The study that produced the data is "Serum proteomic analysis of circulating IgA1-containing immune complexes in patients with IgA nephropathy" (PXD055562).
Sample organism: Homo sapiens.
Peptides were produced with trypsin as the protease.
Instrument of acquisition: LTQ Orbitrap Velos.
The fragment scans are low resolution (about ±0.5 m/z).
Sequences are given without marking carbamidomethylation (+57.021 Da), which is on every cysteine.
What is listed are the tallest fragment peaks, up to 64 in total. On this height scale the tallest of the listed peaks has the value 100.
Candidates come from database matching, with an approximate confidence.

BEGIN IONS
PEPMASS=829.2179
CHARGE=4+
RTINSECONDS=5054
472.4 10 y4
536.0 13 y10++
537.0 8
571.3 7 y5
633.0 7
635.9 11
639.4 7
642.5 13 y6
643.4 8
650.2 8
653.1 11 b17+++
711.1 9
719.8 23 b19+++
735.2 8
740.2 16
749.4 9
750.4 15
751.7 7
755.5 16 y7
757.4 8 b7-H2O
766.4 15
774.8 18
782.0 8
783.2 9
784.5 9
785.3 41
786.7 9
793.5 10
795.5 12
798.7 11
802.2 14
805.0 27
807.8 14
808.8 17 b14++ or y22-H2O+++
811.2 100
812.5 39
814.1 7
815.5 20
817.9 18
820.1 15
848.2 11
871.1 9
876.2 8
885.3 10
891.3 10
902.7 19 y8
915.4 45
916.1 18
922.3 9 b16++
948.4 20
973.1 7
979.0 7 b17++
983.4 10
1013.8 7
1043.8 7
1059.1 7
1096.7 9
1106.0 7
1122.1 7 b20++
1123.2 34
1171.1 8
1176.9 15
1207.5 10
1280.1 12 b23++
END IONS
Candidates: {"ATVLNYLPKCIRVSVQLEASPAFLAVPVEK via the M+1 peak": "75%", "ATVLN(+0.98)YLPKCIRVSVQLEASPAFLAVPVEK": "5%", "ATVLNYLPKCIRVSVQ(+0.98)LEASPAFLAVPVEK": "5%"}
Protein match: Alpha-2-macroglobulin (A2M, P01023) | Residues: 812-841 | Precursor neutral mass: 3312.842 Da (M+1 peak)